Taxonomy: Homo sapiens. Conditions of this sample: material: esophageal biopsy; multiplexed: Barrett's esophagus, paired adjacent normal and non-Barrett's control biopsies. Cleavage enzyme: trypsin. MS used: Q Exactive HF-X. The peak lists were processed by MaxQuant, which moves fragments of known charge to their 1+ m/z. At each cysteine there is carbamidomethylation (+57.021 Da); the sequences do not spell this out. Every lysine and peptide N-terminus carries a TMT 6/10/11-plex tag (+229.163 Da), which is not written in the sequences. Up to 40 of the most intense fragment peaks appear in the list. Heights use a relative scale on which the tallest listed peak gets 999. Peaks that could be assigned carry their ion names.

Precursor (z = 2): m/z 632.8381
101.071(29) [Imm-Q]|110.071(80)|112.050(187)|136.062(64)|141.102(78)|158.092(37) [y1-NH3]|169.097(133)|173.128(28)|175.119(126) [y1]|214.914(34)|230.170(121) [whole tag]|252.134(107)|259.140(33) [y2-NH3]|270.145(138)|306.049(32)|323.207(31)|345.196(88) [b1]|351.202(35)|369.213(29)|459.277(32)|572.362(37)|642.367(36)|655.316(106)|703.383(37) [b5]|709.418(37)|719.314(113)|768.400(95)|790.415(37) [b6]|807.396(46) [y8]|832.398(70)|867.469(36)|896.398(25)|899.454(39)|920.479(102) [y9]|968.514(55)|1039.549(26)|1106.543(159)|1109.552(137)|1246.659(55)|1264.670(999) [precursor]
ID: N[+0.9840]LSSASQATR
Conf.: strong
Alternatives: none in contention
Modifications: deamidation on N1
Chemical formula: C48[13C]4H90N15[15N]O20
Error: -0.4 ppm
Intensity explained: 45%
Taxon: Homo sapiens
Measured neutral mass: 1263.662 Da
Residues whose order the peaks leave open: S3-A5, Q7-T9